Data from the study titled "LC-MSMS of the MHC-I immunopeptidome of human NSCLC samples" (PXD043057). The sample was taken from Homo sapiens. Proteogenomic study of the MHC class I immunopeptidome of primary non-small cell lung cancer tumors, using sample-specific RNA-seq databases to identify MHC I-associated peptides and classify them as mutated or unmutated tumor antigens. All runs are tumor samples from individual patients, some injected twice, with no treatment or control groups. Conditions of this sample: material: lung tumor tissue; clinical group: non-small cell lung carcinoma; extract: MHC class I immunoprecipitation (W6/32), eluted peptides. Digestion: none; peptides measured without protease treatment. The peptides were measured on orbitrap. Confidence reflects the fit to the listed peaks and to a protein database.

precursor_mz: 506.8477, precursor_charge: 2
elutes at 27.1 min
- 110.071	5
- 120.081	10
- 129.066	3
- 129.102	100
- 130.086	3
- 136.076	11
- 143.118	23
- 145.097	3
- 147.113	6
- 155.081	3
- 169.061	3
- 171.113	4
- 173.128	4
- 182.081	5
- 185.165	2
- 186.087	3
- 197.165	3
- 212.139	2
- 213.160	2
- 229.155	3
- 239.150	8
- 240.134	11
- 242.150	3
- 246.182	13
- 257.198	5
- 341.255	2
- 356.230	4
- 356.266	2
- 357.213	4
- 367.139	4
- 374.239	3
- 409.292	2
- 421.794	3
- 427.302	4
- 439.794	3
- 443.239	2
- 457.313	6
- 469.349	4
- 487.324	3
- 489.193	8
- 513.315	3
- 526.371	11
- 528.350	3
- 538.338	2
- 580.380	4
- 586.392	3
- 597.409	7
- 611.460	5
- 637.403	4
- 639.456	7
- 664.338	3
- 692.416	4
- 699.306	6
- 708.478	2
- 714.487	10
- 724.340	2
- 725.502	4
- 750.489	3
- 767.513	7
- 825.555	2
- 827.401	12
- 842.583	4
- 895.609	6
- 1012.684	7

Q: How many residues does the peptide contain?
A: It has 9 residues.

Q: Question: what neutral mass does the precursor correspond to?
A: Mass (neutral) 1011.681 Da, computed as (m/z − 1.00728) × 2.

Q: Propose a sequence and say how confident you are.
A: GLKKVIQKV (near certain, 99%)

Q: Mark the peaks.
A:
143.118 → a(2)
171.113 → b(2)
229.155 → y(2)-NH3
246.182 → y(2)
341.255 → KVI internal
356.230 → y(3)-H2O
356.266 → KKV internal
357.213 → y(3)-NH3
374.239 → y(3)
409.292 → b(4)-H2O
421.794 → y(7)^2+
427.302 → b(4)
439.794 → b(8)-NH3^2+
469.349 → LKKV internal
487.324 → y(4)
526.371 → b(5)
586.392 → y(5)
611.460 → a(6)
639.456 → b(6)
714.487 → y(6)
750.489 → b(7)-NH3
767.513 → b(7)
825.555 → y(7)-NH3
842.583 → y(7)
895.609 → b(8)
1012.684 → parent

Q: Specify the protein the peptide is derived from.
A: Exosome RNA helicase MTR4 (MTREX, P42285), residues 789 to 797.

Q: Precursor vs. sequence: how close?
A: m/z calculated: 506.8475. Resulting error: +0.4 ppm.